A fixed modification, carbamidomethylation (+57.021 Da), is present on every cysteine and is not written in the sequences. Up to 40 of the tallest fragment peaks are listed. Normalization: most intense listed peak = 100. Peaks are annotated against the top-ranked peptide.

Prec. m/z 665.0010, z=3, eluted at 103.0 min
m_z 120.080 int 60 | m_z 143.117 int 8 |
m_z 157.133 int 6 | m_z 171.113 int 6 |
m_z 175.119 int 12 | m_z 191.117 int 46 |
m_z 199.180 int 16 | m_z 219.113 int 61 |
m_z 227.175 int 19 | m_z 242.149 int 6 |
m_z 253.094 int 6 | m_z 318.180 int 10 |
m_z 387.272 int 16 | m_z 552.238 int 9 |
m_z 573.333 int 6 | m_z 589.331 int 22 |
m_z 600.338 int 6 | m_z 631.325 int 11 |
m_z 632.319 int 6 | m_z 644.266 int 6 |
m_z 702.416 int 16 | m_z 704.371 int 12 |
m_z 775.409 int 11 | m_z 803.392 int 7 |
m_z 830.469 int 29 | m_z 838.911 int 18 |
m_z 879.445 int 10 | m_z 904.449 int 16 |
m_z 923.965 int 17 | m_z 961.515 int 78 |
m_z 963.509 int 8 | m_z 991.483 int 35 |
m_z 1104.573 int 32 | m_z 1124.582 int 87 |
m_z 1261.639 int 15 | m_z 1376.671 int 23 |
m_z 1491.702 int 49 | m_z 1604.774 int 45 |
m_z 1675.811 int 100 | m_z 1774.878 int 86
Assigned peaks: 175.119 [y1], 387.272 [y3], 589.331 [y5], 702.416 [y6], 830.469 [y7], 961.515 [y8], 1124.582 [y9], 1261.639 [y10], 631.325 [y10 2+], 1376.671 [y11], 1604.774 [y13], 1675.811 [y14], 1774.878 [y15], 219.113 [b2], 318.180 [b3], 1491.702 [b13], 191.117 [a2], 143.117 [int. AV-CO], 171.113 [int. AV], 242.149 [int. QI], 253.094 [int. DH], 120.080 [immonium F]
Proposed sequence: FAVAIDDHYMQISDVIR (0.99)
Modified residues: none
Monoisotopic mass: 1991.9775 Da
Intensity explained: 77%
Species: Staphylococcus aureus

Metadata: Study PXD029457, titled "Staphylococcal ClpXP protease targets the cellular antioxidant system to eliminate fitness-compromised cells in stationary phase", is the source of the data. Derived from Staphylococcus aureus. The proteins were cleaved with trypsin. Data were collected on Orbitrap Fusion Lumos.